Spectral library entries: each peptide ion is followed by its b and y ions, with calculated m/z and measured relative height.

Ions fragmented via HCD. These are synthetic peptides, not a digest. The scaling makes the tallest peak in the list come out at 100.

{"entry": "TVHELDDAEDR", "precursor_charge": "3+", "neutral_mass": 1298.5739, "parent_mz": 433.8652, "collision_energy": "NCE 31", "ions": [[175.119, 53, "y1"], [201.123, 5, "b2"], [245.616, 4, "y4(2+)"], [290.146, 73, "y2"], [290.658, 1, "b5(2+)"], [303.130, 1, "y5(2+)"], [338.182, 31, "b3"], [348.172, 9, "b6(2+)"], [405.685, 5, "b7(2+)"], [419.188, 100, "y3"], [467.225, 34, "b4"], [490.226, 56, "y4"], [550.236, 5, "y9(2+)"], [580.309, 14, "b5"], [605.253, 38, "y5"], [695.336, 15, "b6"], [720.279, 11, "y6"], [810.363, 21, "b7"], [833.364, 3, "y7"], [881.400, 3, "b8"], [962.406, 4, "y8"]]}

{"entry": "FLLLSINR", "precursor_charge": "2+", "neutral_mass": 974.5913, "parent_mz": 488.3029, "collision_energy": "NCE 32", "ions": [[175.119, 5, "y1"], [261.160, 50, "b2"], [289.162, 2, "y2"], [374.244, 9, "b3"], [402.246, 6, "y3"], [489.278, 50, "y4"], [602.362, 60, "y5"], [715.446, 100, "y6"], [828.530, 9, "y7"]]}

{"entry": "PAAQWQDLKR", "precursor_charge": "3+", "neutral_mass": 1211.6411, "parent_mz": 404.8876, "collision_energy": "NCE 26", "ions": [[169.097, 27, "b2"], [175.119, 22, "y1"], [208.653, 29, "y3(2+)"], [240.134, 11, "b3"], [266.166, 5, "y4(2+)"], [303.214, 18, "y2"], [330.195, 2, "y5(2+)"], [368.193, 32, "b4"], [416.298, 25, "y3"], [423.235, 22, "y6(2+)"], [487.264, 17, "y7(2+)"], [522.783, 79, "y8(2+)"], [531.325, 83, "y4"], [554.272, 13, "b5"], [558.301, 100, "y9(2+)"], [659.383, 39, "y5"], [797.358, 8, "b7"], [845.463, 52, "y6"], [973.521, 4, "y7"]]}

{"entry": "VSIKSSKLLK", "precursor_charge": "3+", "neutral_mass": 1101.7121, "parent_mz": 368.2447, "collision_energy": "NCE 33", "ions": [[147.113, 54, "y1"], [187.108, 10, "b2"], [260.197, 27, "y2"], [338.224, 2, "y6(2+)"], [373.281, 19, "y3"], [402.271, 43, "y7(2+)"], [458.813, 7, "y8(2+)"], [502.329, 30, "y9(2+)"], [515.319, 2, "b5"], [588.408, 17, "y5"], [602.351, 1, "b6"], [675.440, 100, "y6"], [803.535, 70, "y7"]]}